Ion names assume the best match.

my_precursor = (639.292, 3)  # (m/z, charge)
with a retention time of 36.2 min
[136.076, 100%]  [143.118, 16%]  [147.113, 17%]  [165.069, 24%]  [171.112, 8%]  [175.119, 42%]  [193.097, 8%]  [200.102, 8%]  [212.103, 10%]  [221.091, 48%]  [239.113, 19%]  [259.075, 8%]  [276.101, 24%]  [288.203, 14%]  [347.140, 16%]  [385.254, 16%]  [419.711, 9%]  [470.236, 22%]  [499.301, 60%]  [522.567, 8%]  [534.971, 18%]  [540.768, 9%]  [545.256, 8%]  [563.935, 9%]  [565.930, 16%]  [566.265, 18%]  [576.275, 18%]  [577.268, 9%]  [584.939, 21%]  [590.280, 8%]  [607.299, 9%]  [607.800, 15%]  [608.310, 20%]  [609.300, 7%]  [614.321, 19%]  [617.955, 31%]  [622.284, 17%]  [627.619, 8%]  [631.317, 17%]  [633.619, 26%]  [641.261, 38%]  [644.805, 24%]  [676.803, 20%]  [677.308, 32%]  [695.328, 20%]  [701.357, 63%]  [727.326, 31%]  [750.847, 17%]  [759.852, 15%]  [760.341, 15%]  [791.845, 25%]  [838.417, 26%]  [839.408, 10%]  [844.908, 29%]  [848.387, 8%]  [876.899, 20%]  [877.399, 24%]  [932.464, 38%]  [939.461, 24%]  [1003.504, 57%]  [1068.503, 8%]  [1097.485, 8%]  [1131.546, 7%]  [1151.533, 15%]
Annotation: 175.119 = y1; 288.203 = y2; 385.254 = y3; 499.301 = y4; 614.321 = y5; 701.357 = y6; 838.417 = y7; 419.711 = y7²⁺; 939.461 = y8; 470.236 = y8²⁺; 1068.503 = y9; 676.803 = y11²⁺; 727.326 = y12²⁺; 791.845 = y13²⁺; 848.387 = y14²⁺; 565.930 = y14³⁺; 876.899 = y15²⁺; 584.939 = y15³⁺; 221.091 = b2; 1151.533 = y10-CH4SO; 644.805 = y11-CH4SO²⁺; 695.328 = y12-CH4SO²⁺; 759.852 = y13-CH4SO²⁺; 193.097 = a2; 617.955 = precursor-CH4SO³⁺; 633.619 = precursor-NH3³⁺; 143.118 = internal GL-CO; 171.112 = internal GL; 212.103 = internal NP; 239.113 = internal TH; 136.076 = immonium Y; 566.265 = y14³⁺+i; 677.308 = y11²⁺+i; 877.399 = y15²⁺+i
Top candidate: YGLETHM(+15.99)ETHSDNPLR
Reliability: firm
PTMs: oxidation on M7 | Formula: C80H122N24O29S | Theoretical neutral mass: 1914.8530 Da | Bonds covered: 14 of 15 | Protein match: Ras-responsive element-binding protein 1 (RREB1, Q92766) | Residues: 221-236 | Taxon: Homo sapiens | Measured neutral mass: 1914.854 Da | Stretches of unproven order: H6-M7

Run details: In terms of species, the sample is from Homo sapiens. Conditions of this sample: strain: SNU175. The peptides result from digestion with trypsin. Fragmentation type: HCD.